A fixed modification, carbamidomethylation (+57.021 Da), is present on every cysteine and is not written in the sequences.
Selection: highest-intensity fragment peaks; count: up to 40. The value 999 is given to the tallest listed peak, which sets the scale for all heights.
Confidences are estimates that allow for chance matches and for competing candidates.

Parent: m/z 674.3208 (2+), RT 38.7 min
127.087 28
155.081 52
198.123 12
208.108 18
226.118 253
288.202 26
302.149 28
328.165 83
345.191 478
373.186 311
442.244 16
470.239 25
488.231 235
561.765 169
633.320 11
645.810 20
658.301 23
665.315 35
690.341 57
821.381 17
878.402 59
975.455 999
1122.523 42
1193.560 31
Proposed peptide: GPAFPGMGSEELR
Estimated probability: 99%
Alternatives: none in contention
Monoisotopic mass: 1346.6289 Da | Explained intensity: 97% | Backbone bonds with an ion: 9 of 12 | Neutral mass: 1346.627 Da | Order not fixed by the main ion series: S9-E11, L12-R13
Matched peaks: 127.087 -> a2 | 155.081 -> b2 | 198.123 -> a3 | 208.108 -> b3-H2O | 226.118 -> b3 | 288.202 -> y2 | 302.149 -> FPG internal | 345.191 -> a4 | 373.186 -> b4 | 442.244 -> a5 | 470.239 -> b5 | 488.231 -> y9^2+ | 561.765 -> y10^2+ | 633.320 -> y5 | 645.810 -> y12^2+ | 658.301 -> b7 | 665.315 -> precursor-H2O^2+ | 690.341 -> y6 | 821.381 -> y7 | 878.402 -> y8 | 975.455 -> y9 | 1122.523 -> y10 | 1193.560 -> y11

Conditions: Sample details: run type: standard. Fragment ions were generated by HCD. Origin: chemical peptide synthesis.